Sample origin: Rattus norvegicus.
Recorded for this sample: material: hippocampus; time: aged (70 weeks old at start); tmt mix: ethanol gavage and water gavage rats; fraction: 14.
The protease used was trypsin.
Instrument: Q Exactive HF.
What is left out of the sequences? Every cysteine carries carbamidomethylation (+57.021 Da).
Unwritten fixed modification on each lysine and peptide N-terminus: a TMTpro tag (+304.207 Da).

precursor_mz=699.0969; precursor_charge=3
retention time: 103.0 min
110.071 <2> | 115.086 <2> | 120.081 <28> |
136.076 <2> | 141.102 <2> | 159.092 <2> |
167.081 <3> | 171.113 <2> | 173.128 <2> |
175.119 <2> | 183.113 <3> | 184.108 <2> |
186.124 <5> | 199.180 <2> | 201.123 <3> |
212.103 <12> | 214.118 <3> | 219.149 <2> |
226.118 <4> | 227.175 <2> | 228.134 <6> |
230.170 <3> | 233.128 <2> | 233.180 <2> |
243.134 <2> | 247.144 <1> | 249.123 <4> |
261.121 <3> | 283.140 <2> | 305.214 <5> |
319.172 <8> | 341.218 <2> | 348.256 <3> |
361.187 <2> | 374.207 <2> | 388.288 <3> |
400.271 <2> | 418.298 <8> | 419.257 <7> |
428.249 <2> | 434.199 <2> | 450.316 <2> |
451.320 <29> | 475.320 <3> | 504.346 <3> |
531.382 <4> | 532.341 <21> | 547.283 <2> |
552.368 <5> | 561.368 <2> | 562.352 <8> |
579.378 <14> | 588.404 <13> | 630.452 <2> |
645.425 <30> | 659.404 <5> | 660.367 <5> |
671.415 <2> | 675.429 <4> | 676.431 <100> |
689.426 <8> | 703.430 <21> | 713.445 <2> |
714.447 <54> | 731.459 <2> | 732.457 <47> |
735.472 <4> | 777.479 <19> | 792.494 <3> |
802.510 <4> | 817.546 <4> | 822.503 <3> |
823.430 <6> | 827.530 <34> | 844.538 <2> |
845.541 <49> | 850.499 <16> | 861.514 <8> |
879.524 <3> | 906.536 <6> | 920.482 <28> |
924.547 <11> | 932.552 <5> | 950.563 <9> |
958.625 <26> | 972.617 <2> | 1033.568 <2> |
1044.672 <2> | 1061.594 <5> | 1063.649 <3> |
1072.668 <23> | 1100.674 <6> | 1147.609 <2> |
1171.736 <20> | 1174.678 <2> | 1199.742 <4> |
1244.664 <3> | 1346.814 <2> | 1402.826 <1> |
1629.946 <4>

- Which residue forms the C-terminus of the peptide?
  K, that is, lysine.

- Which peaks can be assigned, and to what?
  451.320 (y1 +K), 579.378 (y2 +Q), 676.431 (y3 +P), 777.479 (y4 +T), 924.547 (y5 +F), 419.257 (b1 +N), 532.341 (b2 +I), 645.425 (b3 +I), 732.457 (b4 +S), 845.541 (b5 +L), 958.625 (b6 +L), 1072.668 (b7 +N), 1171.736 (b8 +V), 561.368 (y2-H2O), 562.352 (y2-NH3), 659.404 (y3-NH3), 906.536 (y5-H2O), 714.447 (b4-H2O), 827.530 (b5-H2O), 1402.826 (b10-NH3), 504.346 (a2), 817.546 (a5), 1044.672 (a7), 173.128 (internal IS-CO), 183.113 (internal IS-H2O), 186.124 (internal NV-CO), 199.180 (internal II-CO), 201.123 (internal IS), 214.118 (internal NV), 219.149 (internal VF-CO), 226.118 (internal PQ), 227.175 (internal II), 228.134 (internal LN), 247.144 (internal VF), 249.123 (internal FT), 341.218 (internal LLN), 361.187 (internal NVF), 428.249 (internal SLLN), 120.081 (immonium F), 305.214 (tag ion)

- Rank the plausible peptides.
  * NIISLLNVFTPQK	99%

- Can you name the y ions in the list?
  y1, y2, y3, y4 and y5.